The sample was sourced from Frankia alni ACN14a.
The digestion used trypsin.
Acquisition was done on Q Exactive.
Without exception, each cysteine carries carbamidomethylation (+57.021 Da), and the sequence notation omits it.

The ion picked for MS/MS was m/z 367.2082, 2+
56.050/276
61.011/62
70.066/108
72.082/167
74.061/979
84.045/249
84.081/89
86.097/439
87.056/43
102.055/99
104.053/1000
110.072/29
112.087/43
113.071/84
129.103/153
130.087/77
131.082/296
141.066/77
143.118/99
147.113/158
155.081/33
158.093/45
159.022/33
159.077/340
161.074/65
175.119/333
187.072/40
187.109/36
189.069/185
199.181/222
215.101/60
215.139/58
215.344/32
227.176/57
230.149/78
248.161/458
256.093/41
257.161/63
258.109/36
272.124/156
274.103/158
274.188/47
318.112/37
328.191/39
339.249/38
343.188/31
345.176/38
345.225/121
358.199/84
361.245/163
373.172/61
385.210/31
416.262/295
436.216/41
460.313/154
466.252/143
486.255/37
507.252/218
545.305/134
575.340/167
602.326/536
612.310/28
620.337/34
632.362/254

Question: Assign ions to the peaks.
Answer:
y1 +K 147.113
y2 +T 248.161
y3 +I 361.245
y4 +V 460.313
y5 +D 575.340
y6 +G 632.362
b2 +TG 159.077
b3 +D 274.103
b4 +V 373.172
b5 +I 486.255
y1-H2O 129.103
y1-NH3 130.087
y2-H2O 230.149
b2-H2O 141.066
b3-H2O 256.093
a1 74.061
a2 131.082
a4 345.176
internal DV-CO 187.109
internal DV 215.101
internal IT 215.139
internal GDV 272.124
internal GDVI 385.210
imm(V) 72.082
imm(K-NH3) 84.081
imm(L/I) 86.097

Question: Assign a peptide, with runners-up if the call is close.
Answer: TGDVITK
Confidence: near certain, 99%
Probable co-eluting peptide: MGEAAVR [z=2] - y1 175.119, b2 189.069, y2 274.188, b3 318.112, y3 345.225, y4 416.262, y5 545.305, y6 602.326